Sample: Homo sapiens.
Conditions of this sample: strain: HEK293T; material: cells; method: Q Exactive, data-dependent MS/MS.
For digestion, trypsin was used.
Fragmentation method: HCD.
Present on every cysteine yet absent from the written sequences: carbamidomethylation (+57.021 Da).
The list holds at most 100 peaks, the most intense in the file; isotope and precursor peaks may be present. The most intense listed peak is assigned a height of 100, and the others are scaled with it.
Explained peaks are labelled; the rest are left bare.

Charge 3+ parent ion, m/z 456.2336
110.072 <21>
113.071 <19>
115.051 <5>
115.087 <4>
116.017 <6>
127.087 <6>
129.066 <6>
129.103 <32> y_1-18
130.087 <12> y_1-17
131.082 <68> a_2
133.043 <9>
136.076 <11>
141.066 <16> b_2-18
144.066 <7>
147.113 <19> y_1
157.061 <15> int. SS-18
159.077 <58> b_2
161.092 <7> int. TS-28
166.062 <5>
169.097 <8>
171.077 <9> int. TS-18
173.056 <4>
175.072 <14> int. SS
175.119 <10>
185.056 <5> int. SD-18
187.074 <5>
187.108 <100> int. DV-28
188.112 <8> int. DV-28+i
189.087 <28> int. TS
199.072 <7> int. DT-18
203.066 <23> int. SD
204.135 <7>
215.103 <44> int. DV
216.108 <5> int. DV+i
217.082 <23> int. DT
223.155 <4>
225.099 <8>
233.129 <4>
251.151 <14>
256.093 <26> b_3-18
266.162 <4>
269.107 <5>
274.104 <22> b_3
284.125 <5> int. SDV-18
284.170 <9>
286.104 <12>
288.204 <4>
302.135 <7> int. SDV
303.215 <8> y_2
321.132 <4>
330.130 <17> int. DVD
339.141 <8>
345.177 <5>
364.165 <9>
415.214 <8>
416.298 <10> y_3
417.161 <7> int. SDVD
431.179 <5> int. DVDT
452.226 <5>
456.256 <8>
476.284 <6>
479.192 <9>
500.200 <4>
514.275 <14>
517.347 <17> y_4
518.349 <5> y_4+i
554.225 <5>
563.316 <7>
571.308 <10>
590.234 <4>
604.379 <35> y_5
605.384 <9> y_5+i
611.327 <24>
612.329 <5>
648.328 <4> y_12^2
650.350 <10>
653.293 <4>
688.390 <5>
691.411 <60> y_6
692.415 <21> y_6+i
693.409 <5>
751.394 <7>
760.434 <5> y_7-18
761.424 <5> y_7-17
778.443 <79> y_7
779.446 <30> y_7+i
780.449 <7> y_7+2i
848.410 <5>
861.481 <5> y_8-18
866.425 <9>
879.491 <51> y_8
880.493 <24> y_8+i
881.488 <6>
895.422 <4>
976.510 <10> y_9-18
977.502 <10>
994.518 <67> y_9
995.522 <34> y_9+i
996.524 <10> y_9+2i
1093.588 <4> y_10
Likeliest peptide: ASDVDTSSSTLRK
Est. probability: 0.99
Precursor mass error: +3.9 ppm
Cleavages seen: 12 of 12
Source protein: Msx2-interacting protein (SPEN, Q96T58)
Residues: 2524-2536
Observed mass: 1365.679 Da
Residues whose order the peaks leave open: none